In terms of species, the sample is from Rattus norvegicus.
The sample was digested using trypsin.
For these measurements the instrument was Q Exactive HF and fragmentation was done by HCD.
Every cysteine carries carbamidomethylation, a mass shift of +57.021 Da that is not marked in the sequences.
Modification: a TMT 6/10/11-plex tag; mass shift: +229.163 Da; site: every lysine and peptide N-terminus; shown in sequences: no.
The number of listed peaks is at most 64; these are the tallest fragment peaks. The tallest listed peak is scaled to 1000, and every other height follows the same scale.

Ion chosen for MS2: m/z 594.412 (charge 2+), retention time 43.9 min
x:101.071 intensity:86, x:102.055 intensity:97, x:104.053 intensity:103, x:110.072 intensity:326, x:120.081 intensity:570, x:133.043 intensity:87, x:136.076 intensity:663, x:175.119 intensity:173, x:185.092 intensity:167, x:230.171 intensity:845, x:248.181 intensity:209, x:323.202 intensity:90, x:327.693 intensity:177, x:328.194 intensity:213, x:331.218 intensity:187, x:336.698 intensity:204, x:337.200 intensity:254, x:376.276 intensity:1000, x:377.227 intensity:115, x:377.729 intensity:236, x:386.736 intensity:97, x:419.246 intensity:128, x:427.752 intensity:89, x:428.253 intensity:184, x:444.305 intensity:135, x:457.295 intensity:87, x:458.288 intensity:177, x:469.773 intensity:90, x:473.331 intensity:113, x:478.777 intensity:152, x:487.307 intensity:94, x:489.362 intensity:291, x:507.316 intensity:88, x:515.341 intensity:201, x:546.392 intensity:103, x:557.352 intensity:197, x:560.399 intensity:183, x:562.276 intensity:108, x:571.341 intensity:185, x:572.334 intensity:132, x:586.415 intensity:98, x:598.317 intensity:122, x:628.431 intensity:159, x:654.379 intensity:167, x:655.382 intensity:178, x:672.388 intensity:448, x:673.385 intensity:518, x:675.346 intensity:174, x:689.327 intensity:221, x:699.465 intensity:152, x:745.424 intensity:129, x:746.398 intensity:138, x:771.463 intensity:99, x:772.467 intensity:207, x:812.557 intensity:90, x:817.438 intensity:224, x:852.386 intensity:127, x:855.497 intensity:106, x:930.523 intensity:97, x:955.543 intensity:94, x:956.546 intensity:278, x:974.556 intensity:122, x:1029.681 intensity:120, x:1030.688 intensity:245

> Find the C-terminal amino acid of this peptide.
K, lysine.

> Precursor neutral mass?
1186.809 Da; that is (m/z − 1.00728) times 2.

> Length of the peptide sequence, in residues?
The peptide has 7 residues.

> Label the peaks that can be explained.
{"376.276": "y1 +K", "489.362": "y2 +I", "560.399": "y3 +A", "331.218": "b1 +T", "444.305": "b2 +L", "515.341": "b3 +A", "628.431": "b4 +L", "699.465": "b5 +A", "812.557": "b6 +I", "230.171": "intact tag"}

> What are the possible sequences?
TLALAIK
Assignment confidence: 0.99

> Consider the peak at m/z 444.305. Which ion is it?
m/z 444.305 is b2: the first 2 residues (TL), charge 1+.

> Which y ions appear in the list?
y1, y2 and y3.

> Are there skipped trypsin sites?
No site was missed.

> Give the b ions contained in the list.
b1, b2, b3, b4, b5 and b6.